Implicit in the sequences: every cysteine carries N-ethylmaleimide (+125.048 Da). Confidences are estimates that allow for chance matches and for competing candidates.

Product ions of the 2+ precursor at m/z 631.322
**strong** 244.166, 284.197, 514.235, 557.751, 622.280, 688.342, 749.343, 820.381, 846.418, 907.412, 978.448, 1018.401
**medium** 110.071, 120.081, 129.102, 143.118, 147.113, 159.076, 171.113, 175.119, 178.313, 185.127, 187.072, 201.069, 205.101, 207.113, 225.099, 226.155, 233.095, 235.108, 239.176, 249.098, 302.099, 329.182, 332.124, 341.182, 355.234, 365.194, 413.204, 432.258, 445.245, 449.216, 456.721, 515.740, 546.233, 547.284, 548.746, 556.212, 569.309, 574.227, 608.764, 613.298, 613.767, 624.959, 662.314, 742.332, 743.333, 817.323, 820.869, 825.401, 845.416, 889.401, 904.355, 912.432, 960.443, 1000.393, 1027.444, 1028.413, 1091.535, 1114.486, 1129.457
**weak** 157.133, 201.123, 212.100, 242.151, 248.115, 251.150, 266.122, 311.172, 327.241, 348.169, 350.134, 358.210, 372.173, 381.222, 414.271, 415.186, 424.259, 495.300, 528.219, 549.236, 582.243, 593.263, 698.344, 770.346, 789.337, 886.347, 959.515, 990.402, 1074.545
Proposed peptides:
  GLIASASDDGTVR (confident, 99%)
Modifications: none
Chemical formula: C51H88N16O21
Explained intensity: 33%
Backbone bonds with an ion: 9 of 12
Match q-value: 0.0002
Neutral mass: 1260.629 Da
Residues whose order the peaks leave open: G1-L2, G10-V12
Peaks accounted for:
175.119 y1
432.258 y4
547.284 y5
662.314 y6
749.343 y7
820.381 y8
907.412 y9
978.448 y10
1091.535 y11
171.113 b2
284.197 b3
355.234 b4
358.210 y3-NH3
889.401 y9-H2O
960.443 y10-H2O
424.259 b5-H2O
143.118 a2
327.241 a4

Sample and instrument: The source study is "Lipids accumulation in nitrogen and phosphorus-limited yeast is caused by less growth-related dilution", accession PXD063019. Organisms in this study: Yarrowia lipolytica and Rhodotorula toruloides. Conditions of this sample: strain: IFO0880; material: cells; method: label-free data-dependent acquisition, Orbitrap Fusion Lumos. Proteolysis: trypsin. Fragmentation technique: HCD.